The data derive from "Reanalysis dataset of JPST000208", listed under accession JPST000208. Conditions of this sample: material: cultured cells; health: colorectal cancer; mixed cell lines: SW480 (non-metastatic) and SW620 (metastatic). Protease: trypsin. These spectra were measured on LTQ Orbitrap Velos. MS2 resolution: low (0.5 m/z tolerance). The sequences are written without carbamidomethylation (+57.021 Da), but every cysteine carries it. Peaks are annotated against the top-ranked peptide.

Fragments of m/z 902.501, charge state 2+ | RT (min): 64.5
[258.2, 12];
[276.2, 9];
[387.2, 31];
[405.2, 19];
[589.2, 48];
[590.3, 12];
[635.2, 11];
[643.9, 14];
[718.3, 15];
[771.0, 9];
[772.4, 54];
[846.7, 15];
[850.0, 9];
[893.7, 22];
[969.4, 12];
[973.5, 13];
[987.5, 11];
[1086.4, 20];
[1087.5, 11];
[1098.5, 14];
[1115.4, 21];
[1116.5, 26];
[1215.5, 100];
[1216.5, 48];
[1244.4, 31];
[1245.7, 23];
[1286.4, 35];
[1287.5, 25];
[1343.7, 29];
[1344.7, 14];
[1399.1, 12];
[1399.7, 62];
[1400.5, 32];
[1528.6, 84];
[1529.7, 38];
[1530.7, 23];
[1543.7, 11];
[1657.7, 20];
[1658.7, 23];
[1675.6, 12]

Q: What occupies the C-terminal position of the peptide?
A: K, lysine.

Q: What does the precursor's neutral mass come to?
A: 1802.987 Da, found by subtracting 1.00728 from the m/z and multiplying the difference by 2.

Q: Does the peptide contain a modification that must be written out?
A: The answer is no.

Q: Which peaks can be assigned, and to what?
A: y2 +EK 276.2, y3 +E 405.2, y5 +AL 589.2, y6 +E 718.3, y8 +RL 987.5, y9 +Q 1115.4, y10 +E 1244.4, y11 +V 1343.7, y13 +SI 1543.7, y13^2 772.4, b8 973.5, b9 +L 1086.4, b10 +E 1215.5, b11 +A 1286.4, b11^2 643.9, b12 +L 1399.7, b13 +E 1528.6, b14 +E 1657.7, y8-H2O 969.4, y9-NH3 1098.5, y5 M+1 590.3, b9 M+1 1087.5, b10 M+1 1216.5, b11 M+1 1287.5, y11 M+1 1344.7, b13 M+1 1529.7, b14 M+1 1658.7

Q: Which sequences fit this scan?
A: IFSIVEQRLEALEEK
Conf.: confident, 99%

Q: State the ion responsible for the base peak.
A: m/z 1215.5 is b10: the first 10 residues (IFSIVEQRLE), charge 1+.

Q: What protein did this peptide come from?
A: Histidine--tRNA ligase, cytoplasmic (HARS1, P12081), residues 389 to 403.

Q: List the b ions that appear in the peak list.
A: b8, b9, b10, b11, b12, b13 and b14.